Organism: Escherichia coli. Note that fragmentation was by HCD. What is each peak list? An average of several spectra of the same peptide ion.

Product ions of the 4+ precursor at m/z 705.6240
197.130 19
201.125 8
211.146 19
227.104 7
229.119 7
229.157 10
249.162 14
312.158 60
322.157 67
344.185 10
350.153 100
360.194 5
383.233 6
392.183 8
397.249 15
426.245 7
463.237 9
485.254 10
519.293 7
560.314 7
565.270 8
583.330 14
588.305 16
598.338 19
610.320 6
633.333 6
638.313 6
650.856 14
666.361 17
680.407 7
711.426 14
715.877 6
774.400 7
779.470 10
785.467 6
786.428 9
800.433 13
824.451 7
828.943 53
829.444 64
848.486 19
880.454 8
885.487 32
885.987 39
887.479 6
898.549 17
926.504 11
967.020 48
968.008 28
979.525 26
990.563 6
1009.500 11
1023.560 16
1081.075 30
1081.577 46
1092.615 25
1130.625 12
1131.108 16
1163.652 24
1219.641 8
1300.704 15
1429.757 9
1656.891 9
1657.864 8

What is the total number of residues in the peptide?
It contains 23 residues.

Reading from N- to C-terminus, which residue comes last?
Arginine, R.

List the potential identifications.
YWLPVDIYIGGIEHAIMHLLYFR
Est. probability: 0.99

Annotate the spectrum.
- 197.130: internal PV
- 201.125: internal DI-28
- 211.146: internal LP
- 229.119: internal DI
- 312.158: internal PVD
- 322.157: a2
- 350.153: b2
- 392.183: internal DIY
- 463.237: b3
- 485.254: y3
- 588.305: internal PVDIY
- 598.338: y4
- 650.856: y10^2+
- 711.426: y5
- 774.400: b6
- 786.428: y20^3+
- 800.433: y13^2+
- 828.943: b14^2+
- 829.444: b14^2+ M+1
- 848.486: y6
- 885.487: y15^2+
- 885.987: y15^2+ M+1
- 887.479: b7
- 967.020: y16^2+
- 979.525: y7
- 1023.560: y17^2+
- 1081.075: y18^2+
- 1081.577: y18^2+ M+1
- 1092.615: y8
- 1130.625: y19^2+
- 1131.108: y19^2+ M+1
- 1300.704: y10
- 1429.757: y11

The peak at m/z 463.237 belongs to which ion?
That's b3 at m/z 463.237, in other words the first 3 residues (YWL), charge 1+.

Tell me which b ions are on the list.
b2, b3, b6, b7 and b14.

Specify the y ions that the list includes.
y3, y4, y5, y6, y7, y8, y10, y11, y13, y15, y16, y17, y18, y19 and y20.

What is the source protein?
Leucine--tRNA ligase (leuS, P07813), residues 520 to 542.